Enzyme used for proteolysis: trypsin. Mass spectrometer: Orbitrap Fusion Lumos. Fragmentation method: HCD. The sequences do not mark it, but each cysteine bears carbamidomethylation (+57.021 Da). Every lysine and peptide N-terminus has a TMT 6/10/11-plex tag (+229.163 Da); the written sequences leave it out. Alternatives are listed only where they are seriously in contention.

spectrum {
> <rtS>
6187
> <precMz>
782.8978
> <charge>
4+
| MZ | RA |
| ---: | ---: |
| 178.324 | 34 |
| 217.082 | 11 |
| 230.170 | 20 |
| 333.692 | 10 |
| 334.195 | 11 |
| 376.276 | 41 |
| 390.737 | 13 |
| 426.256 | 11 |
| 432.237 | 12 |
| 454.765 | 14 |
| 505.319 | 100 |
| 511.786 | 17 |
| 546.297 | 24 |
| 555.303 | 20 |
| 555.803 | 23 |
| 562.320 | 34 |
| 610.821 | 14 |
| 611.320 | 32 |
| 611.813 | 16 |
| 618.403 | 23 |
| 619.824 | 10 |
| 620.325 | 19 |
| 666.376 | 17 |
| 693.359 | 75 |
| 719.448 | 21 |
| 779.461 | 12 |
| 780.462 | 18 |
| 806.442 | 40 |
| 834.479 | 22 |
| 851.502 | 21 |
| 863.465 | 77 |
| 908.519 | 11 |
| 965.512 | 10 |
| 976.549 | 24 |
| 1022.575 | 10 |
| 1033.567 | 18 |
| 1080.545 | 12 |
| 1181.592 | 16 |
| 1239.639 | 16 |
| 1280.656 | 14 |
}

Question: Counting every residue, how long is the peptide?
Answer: A total of 25 residues.

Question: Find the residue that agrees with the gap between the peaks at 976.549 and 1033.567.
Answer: Subtraction gives 57.018, which matches the residue mass of glycine (G) (57.021).

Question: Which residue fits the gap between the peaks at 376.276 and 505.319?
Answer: The spacing comes out at 129.043. That corresponds to glutamate (E), residue mass 129.043.

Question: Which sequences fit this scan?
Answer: NFAMIGLGCGEGGEIIVTDMDTIEK (prob. 99%)

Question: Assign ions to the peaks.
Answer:
internal TD	217.08
cleaved tag	230.17
y1	376.28
y2	505.32
b3	562.32
y3	618.40
b4	693.36
y4	719.45
b5	806.44
y5	834.48
b6	863.47
y6	965.51
b7	976.55
b8	1033.57
y7	1080.55
y8	1181.59
y9	1280.66

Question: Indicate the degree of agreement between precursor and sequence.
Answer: The calculated m/z is 782.8984, so the error is -0.8 ppm.

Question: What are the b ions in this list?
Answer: b3, b4, b5, b6, b7 and b8.

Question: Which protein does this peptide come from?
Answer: Ubiquitin-like modifier-activating enzyme 1 (UBA1, P22314), residues 486 to 510.

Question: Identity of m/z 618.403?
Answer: m/z: 618.403 | Ion: y3 | Description: the last 3 residues (IEK), charge 1+